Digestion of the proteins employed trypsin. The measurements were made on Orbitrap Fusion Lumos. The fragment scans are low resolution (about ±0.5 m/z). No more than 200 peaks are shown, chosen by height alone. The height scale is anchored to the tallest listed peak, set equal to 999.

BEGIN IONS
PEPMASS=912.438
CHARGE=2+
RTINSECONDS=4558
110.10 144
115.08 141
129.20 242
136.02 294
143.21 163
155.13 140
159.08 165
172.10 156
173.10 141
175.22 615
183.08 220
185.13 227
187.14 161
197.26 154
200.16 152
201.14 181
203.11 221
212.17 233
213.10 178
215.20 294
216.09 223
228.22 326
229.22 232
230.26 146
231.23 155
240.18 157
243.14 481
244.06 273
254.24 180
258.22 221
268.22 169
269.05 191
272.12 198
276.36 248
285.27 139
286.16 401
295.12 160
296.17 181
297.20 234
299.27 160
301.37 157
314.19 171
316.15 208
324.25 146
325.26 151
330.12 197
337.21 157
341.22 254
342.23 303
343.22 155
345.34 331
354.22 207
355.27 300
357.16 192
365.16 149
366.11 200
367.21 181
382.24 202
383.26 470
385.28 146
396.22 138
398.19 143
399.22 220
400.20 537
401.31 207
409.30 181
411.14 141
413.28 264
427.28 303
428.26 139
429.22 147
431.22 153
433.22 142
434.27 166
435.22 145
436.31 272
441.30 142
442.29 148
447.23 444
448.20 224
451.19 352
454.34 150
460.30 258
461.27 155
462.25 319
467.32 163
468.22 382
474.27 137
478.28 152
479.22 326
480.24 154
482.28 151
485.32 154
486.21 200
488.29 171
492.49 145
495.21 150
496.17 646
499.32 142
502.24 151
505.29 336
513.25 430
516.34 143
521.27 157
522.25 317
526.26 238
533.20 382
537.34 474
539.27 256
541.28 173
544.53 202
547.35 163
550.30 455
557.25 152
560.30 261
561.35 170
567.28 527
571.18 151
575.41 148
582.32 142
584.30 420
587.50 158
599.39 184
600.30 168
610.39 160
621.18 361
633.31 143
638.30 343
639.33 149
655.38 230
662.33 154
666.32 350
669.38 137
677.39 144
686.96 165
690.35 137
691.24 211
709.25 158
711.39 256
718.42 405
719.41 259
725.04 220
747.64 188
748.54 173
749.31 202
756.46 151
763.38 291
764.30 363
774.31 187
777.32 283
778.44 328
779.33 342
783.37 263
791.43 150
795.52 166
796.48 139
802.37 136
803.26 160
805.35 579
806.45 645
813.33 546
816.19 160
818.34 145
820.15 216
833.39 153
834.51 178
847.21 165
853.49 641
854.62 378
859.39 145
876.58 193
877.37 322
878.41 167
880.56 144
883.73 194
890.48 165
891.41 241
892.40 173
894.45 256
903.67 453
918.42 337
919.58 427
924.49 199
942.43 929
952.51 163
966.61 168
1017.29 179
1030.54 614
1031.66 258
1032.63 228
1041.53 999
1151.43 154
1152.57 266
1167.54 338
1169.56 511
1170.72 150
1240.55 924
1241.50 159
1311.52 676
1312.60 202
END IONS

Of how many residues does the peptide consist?
Peptide length = 16 residues.

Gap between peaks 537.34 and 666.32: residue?
Gap 128.98: glutamate (E), residue mass 129.04.

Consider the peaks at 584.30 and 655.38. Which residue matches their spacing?
Subtraction gives 71.08, which matches the residue mass of alanine (A) (71.04).

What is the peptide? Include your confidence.
NGNNLAAQVEFETFNR
Certainty: 0.99
Alternative assignments: none

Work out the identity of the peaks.
y1 = 175.22 | y3 = 436.31 | y4 = 537.34 | y5 = 666.32 | y6 = 813.33 | y7 = 942.43 | y8 = 1041.53 | y9 = 1169.56 | y10 = 1240.55 | y11 = 1311.52 | b2 = 172.10 | b3 = 286.16 | b4 = 400.20 | b5 = 513.25 | b6 = 584.30 | b7 = 655.38 | b8 = 783.37 | y2-17 = 272.12 | b2-17 = 155.13 | b3-17 = 269.05 | b4-18 = 382.24 | b5-18 = 495.21 | b6-17 = 567.28 | b7-17 = 638.30 | a3 = 258.22 | precursor-18^2 = 903.67 | b4 13C = 401.31 | b7-17 13C = 639.33 | y9 13C = 1170.72 | y10 13C = 1241.50 | y11 13C = 1312.60

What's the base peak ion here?
m/z 1041.53 = y8; the last 8 residues (VEFETFNR), charge 1+.

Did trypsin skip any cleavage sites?
No.